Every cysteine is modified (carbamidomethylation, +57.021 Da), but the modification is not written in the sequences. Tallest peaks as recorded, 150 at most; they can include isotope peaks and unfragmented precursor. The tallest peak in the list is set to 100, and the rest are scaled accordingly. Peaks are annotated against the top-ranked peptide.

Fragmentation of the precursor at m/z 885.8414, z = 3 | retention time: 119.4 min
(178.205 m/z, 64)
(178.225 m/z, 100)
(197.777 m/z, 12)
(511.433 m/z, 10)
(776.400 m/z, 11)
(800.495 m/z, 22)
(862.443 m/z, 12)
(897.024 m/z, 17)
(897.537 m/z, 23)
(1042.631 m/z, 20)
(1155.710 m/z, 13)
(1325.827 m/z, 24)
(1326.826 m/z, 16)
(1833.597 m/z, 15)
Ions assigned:
mz,ion
800.50,y8
1042.63,y9
1155.71,y10
1325.83,y12
897.02,y17^2+
776.40,b7
1326.83,y12 isotope
Possible sequences:
1. SLDSFLLSPEAAVGLLK(+114.04)GTALVLAR, 0.60
2. another sequence or form, 0.40
Precursor neutral mass: 2654.502 Da

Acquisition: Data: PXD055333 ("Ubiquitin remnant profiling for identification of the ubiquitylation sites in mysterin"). The analysed material came from Homo sapiens. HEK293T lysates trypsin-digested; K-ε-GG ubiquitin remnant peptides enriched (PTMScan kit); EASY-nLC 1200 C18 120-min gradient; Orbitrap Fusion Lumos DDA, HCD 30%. Sample conditions: strain: HEK293T; material: cells; genotype: mysterin RING finger mutant (H4014N) overexpression; extract: K-ε-GG ubiquitin remnant peptide enrichment. For digestion, trypsin was used. How were the spectra acquired? On Orbitrap Fusion Lumos, using HCD.